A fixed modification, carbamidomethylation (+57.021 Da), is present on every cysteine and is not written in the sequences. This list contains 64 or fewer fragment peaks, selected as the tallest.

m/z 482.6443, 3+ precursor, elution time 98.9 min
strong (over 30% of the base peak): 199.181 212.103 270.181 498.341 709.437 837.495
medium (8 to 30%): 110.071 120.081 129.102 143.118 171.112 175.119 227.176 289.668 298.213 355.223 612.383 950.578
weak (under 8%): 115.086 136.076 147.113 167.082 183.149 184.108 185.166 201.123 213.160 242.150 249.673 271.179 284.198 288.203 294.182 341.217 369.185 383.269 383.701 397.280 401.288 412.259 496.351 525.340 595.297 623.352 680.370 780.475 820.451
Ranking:
- LIAVVLGAPNPILR (very high)
Modifications: none; Precursor mass error: -1.3 ppm; Bond coverage: 12 of 13; Measured neutral mass: 1444.911 Da; Order not shown by the fragments: none
Peak identities: 498.341 y4, 709.437 y6, 199.181 a2, 212.103 int PN, 837.495 y8, 270.181 int AVV, 355.223 y6^2, 171.112 int AV, 175.119 y1, 143.118 int AV-28, 227.176 b2, 298.213 b3, 612.383 y5, 950.578 y9, 249.673 y4^2, 185.166 int VL-28, 397.280 b4, 184.108 int PN-28, 242.150 int LGA, 284.198 int IAV, 271.179 y2-17, 780.475 y7, 401.288 y3, 496.351 b5, 341.217 int VLGA, 213.160 int VL, 288.203 y2

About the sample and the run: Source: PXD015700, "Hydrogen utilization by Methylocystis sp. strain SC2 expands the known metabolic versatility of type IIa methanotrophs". The sample analysed here came from Methylocystis hydrogenophila. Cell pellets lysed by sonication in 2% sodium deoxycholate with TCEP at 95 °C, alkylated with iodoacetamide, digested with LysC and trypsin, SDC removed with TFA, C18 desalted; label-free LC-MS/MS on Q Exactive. Recorded for this sample: strain: SC2; material: cells. The enzyme used for digestion was trypsin. The instrument was Q Exactive.